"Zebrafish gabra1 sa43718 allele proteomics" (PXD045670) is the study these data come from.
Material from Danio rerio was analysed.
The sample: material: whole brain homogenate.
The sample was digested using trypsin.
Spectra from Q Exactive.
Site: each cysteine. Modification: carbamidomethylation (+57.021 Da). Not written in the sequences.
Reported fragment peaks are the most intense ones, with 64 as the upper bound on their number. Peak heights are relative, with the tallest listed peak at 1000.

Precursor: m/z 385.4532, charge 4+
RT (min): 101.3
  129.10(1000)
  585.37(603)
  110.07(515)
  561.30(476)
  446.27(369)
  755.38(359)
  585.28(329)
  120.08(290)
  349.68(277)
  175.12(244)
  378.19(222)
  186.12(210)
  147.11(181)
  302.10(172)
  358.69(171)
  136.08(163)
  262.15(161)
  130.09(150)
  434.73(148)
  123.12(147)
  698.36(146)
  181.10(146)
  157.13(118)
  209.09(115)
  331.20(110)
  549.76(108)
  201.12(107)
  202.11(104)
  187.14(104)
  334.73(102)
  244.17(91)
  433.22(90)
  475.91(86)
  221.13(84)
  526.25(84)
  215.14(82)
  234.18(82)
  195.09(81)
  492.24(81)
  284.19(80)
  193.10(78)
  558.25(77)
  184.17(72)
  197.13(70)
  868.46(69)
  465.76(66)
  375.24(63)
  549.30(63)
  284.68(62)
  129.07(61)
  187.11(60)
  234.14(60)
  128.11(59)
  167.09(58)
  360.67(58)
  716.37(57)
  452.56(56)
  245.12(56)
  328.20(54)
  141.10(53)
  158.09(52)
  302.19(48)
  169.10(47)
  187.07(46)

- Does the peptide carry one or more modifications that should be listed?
  Modifications to report: none.

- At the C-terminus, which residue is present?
  R, arginine.

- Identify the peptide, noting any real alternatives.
  - IAGKADDIGHDALSR (99%)

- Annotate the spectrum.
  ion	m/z
y1	175.12
y2	262.15
y3	375.24
y4	446.27
y5	561.30
y6	698.36
y6++	349.68
y7	755.38
y7++	378.19
y8	868.46
y8++	434.73
y9++	492.24
y10++	549.76
y11++	585.28
y12+++	433.22
y14+++	475.91
y1-NH3	158.09
y2-NH3	245.12
a2	157.13
int AG	129.07
int GH-CO	167.09
int GK	186.12
int AD	187.07
int GH	195.09
int LS	201.12
int ADD	302.10
int AGKA	328.20
immonium H	110.07

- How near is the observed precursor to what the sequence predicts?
  The expected m/z is 385.4535, making the error -0.8 ppm.